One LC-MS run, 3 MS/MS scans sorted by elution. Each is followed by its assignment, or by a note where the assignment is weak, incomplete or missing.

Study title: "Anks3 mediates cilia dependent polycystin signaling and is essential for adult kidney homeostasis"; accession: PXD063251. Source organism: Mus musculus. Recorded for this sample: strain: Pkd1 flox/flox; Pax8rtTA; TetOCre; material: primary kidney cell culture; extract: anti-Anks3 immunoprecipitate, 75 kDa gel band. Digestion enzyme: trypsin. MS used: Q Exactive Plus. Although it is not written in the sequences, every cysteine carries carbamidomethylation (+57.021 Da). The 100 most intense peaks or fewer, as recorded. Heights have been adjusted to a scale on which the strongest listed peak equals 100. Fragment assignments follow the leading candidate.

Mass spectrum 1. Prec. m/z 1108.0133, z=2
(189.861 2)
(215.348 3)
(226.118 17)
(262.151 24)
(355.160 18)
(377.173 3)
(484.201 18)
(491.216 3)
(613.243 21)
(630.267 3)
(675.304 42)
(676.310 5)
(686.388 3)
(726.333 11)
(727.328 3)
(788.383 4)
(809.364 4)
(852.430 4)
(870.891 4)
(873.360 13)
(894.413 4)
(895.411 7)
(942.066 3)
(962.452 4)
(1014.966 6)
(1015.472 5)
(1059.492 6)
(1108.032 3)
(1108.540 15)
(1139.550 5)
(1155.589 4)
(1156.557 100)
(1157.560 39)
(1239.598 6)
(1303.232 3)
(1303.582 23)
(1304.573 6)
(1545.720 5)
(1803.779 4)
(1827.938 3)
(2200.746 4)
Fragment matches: no assignments
Top candidate: none found

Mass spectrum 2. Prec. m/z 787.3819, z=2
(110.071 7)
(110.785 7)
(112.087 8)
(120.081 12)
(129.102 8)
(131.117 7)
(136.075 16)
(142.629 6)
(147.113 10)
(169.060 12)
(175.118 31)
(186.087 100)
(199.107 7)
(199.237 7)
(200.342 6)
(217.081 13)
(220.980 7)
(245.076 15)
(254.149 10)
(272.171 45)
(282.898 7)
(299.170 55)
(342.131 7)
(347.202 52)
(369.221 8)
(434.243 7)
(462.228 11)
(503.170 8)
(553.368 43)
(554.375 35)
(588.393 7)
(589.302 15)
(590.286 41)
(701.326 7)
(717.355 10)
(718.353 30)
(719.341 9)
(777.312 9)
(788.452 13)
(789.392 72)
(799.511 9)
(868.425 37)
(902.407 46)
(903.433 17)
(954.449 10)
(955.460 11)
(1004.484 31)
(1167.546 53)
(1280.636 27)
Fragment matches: no assignments
Top candidate: no confident match

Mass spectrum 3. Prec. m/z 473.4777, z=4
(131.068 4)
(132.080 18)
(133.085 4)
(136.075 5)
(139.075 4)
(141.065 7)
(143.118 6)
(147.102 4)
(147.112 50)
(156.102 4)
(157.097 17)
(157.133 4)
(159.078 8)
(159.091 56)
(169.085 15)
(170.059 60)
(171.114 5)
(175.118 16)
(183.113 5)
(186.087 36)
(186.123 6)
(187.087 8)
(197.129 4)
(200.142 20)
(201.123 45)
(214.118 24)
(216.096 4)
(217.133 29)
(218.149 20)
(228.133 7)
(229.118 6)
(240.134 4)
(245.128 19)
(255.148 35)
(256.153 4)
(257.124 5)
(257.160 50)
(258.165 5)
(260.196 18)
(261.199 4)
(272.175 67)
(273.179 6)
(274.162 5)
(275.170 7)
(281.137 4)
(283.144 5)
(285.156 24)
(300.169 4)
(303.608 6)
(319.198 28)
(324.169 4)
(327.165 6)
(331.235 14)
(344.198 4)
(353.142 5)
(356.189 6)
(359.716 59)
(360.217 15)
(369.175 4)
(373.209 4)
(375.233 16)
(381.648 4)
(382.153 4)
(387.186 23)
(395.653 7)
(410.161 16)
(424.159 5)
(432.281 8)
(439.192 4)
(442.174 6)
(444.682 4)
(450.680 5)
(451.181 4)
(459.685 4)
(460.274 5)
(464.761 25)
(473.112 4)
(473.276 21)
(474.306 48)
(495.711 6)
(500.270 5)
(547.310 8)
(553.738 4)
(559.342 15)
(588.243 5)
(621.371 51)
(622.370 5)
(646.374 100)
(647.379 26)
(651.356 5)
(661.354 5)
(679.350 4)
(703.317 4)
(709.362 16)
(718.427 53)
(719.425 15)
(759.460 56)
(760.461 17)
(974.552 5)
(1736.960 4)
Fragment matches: no assignments
Top candidate: no confident match